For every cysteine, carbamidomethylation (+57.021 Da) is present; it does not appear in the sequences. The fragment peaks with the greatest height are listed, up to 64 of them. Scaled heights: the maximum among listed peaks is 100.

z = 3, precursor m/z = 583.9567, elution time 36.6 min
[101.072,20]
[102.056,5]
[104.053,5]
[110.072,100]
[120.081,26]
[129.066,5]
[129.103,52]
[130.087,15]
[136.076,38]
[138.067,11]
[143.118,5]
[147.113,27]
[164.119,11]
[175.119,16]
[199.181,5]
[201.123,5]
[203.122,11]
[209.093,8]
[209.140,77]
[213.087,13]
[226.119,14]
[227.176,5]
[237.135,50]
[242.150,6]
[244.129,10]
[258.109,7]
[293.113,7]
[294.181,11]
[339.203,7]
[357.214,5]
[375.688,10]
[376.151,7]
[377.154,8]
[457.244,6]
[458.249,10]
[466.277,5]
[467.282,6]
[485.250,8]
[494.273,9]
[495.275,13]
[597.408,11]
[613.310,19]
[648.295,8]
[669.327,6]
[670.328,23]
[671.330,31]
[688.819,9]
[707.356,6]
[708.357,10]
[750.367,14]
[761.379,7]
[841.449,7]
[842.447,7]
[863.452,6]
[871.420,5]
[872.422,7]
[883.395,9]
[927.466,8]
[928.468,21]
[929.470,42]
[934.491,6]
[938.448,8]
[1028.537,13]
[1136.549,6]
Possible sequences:
  DKLQESN[+0.9840]ALHQFYR: high
PTMs: deamidation on N7
Molecular formula: C77H116N22O25
Monoisotopic mass: 1748.8482 Da
Error: +0.0 ppm
Cleavages seen: 9 of 13
Order taken from the database: D1-K2, Q4-E5, S6-N7, F12-Y13
Fragment ions:
Imm-H: 110.072
Imm-Y: 136.076
Imm-F: 120.081
Imm-Q: 101.072
y4: 613.310
y1: 175.119
y5: 750.367
b2-H2O: 226.119
y5 2+: 375.688
b2: 244.129
y11-NH3 2+: 688.819
y3: 485.250
b3-H2O: 339.203
y7: 934.491
y6: 863.452
y9: 1136.549
Imm-E: 102.056
b3: 357.214

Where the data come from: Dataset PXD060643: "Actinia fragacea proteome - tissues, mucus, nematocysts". The sample was sourced from Actinia fragacea. Sample details: extract: SDT buffer protein extract, trypsin digest. Protease: trypsin. The fragmentation method was HCD, and the measurements were made on Q Exactive HF.